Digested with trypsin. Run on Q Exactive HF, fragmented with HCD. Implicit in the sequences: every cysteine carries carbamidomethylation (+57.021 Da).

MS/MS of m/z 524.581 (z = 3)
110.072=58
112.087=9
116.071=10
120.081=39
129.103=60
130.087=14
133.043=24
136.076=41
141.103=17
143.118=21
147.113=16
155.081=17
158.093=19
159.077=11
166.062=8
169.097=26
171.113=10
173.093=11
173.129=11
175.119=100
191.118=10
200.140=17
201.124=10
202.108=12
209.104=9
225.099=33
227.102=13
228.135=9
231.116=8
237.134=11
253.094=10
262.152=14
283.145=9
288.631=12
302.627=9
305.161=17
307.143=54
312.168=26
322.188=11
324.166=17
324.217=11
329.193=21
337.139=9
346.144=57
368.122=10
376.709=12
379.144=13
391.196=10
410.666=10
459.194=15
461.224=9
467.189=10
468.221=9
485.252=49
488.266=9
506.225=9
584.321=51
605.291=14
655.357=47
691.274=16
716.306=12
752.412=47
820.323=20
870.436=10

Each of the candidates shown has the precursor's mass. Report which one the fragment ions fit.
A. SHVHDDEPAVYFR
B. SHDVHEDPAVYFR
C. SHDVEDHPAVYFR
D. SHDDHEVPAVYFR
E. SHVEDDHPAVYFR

Answer: A
Totals of matched b and y ions: 17 for A, 12 for B, 11 for C, 11 for D and 12 for E.

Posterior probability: 0.99
Fragment assignments: 175.119 is y1; 322.188 is y2; 485.252 is y3; 584.321 is y4; 655.357 is y5; 752.412 is y6; 376.709 is y6^2; 225.099 is b2; 324.166 is b3; 461.224 is b4; 231.116 is b4^2; 288.631 is b5^2; 691.274 is b6; 346.144 is b6^2; 820.323 is b7; 410.666 is b7^2; 459.194 is b8^2; 158.093 is y1-NH3; 305.161 is y2-NH3; 468.221 is y3-NH3; 337.139 is b6-H2O^2; 141.103 is internal PA-CO; 143.118 is internal AV-CO; 169.097 is internal PA; 171.113 is internal AV; 227.102 is internal EP; 237.134 is internal HV; 253.094 is internal HD; 368.122 is internal HDD; 467.189 is internal VHDD; 110.072 is imm(H); 112.087 is imm(R-NH3); 120.081 is imm(F); 136.076 is imm(Y)